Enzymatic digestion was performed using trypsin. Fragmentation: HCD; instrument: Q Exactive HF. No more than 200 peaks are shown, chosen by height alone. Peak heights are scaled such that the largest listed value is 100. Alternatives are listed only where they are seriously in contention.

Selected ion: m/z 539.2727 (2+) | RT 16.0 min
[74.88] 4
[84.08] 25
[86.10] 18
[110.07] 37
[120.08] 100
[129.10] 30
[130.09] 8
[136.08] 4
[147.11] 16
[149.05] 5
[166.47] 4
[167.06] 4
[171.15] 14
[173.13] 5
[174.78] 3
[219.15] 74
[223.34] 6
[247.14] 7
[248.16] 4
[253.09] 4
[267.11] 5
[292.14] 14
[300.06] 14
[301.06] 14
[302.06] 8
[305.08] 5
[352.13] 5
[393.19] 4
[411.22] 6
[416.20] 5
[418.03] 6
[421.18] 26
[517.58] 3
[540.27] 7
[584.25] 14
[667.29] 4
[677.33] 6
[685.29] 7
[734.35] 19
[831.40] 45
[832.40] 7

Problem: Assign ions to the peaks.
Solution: y1+ +K 147.11; y2+ +T 248.16; y3+ +Y 411.22; y5+ +HE 677.33; y6+ +G 734.35; y7+ +P 831.40; y7++ 416.20; b2+ +VF 247.14; y1-H2O+ 129.10; y1-NH3+ 130.09; a2+ 219.15; internal HE 267.11; internal PGH 292.14; internal PGHE 421.18; internal PGHEY 584.25; internal PGHEYT 685.29; imm. K-NH3 84.08; imm. H 110.07; imm. F 120.08; imm. Y 136.08; y7+ isotope 832.40

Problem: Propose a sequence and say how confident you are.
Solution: VFPGHEYTK
Certainty: 0.99

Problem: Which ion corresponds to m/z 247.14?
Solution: The ion observed at m/z 247.14 is b2+. It represents the first 2 residues (VF), charge 1+.